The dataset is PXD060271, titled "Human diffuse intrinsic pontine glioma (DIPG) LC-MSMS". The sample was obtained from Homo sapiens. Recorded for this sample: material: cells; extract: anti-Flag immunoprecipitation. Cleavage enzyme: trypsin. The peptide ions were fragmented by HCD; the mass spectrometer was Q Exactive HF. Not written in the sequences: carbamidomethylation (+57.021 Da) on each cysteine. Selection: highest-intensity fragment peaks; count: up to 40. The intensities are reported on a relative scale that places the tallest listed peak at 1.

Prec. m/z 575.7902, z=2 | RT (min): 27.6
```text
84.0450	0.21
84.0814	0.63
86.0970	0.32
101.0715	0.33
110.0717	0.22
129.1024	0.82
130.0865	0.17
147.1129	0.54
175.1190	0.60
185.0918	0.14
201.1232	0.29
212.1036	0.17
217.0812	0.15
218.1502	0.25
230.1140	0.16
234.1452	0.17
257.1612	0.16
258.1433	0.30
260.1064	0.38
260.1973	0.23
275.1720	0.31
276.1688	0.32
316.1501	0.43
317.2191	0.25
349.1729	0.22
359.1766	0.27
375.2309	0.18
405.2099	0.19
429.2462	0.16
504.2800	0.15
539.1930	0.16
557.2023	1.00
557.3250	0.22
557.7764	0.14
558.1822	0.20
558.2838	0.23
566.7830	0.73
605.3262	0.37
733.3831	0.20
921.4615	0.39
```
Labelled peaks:
y1 +R 175.1190
y2 +T 276.1688
y3 +E 405.2099
y4 +V 504.2800
y5 +T 605.3262
y6 +Q 733.3831
y8 +ST 921.4615
b2 +QT 230.1140
b2-H2O 212.1036
a1 101.0715
parent-H2O 2+ 566.7830
E-H2O immonium 84.0450
Ranked matches:
  QTSTQTVETR [confident, 99%]
Modified residues: none | Formula: C45H79N15O20 | Theoretical neutral mass: 1149.5626 Da | Explained intensity: 31% | Bond coverage: 7 of 9 | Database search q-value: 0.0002 | Neutral mass: 1149.566 Da | Order not shown by the fragments: Q1-T2, S3-T4